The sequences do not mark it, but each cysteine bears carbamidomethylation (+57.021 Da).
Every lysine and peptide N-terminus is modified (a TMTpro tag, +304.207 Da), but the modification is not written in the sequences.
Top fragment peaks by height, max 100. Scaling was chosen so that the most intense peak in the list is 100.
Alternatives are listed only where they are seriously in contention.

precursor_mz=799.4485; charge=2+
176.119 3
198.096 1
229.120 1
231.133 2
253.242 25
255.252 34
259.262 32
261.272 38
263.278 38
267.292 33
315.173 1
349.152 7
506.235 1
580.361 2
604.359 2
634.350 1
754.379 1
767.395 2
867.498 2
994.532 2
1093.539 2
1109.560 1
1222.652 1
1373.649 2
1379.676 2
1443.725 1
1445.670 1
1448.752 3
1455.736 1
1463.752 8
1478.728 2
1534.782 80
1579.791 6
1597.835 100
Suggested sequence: ALDGELDEK (prob. 90%)
Calculated monoisotopic mass: 1596.8856 Da
Precursor error: -2.0 ppm
Explained intensity: 2%
Bond coverage: 4 of 8
Precursor neutral mass: 1596.882 Da
Residues whose order the peaks leave open: G4-D7, E8-K9
What each peak is: 580.361 -> y2, 604.359 -> b3, 994.532 -> y6, 1109.560 -> y7, 1222.652 -> y8

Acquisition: Species of origin: Cricetulus griseus. Sample conditions: run type: fraction series; strain: CHO-K1 GS; material: cells; extract: tryptic peptides, high pH reversed-phase fraction; fraction: fraction 1. Enzyme: trypsin. Instrument: timsTOF Pro.